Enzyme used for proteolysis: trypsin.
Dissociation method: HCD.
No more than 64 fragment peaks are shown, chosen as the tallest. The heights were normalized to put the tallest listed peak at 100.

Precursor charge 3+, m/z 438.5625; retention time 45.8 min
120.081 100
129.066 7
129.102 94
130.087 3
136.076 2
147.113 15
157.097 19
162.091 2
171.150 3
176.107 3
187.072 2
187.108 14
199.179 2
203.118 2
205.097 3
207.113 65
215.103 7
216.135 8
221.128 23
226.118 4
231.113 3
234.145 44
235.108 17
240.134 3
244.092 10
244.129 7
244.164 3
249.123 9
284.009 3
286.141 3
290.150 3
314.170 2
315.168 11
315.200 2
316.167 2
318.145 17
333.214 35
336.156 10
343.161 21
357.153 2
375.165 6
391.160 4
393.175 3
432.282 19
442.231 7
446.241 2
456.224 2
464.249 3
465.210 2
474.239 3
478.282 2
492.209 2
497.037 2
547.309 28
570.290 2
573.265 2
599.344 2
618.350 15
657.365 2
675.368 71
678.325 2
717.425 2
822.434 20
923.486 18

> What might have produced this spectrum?
1) GVSFTFGADVVSK, probability 99%

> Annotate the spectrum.
120.081 Imm-F
129.066 int(GA)
129.102 a2
130.087 y1-NH3
147.113 y1
157.097 b2
187.072 int(AD)
187.108 int(VS)
205.097 int(FG)
207.113 int(SF-CO)
215.103 int(DV)
216.135 a3
221.128 int(FT-CO)
226.118 b3-H2O
231.113 int(FT-H2O)
234.145 y2
235.108 int(SF)
244.092 int(GAD)
244.129 b3
249.123 int(FT)
286.141 int(ADV)
314.170 int(DVV)
315.200 y3-H2O
318.145 int(SFT-H2O)
333.214 y3
336.156 int(SFT)
343.161 int(GADV)
391.160 int(FGAD)
432.282 y4
474.239 b5-H2O
547.309 y5
570.290 y11-H2O++
618.350 y6
675.368 y7
678.325 b7-H2O
822.434 y8
923.486 y9

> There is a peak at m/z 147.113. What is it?
mz=147.113; ion=y1; description=the last residue (K), charge 1+

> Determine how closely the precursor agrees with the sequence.
Calculated m/z: 438.5627; error: -0.5 ppm.

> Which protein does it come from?
Serine/threonine-protein phosphatase PP1-beta catalytic subunit (PPP1CB, P62140), residues 221 to 233.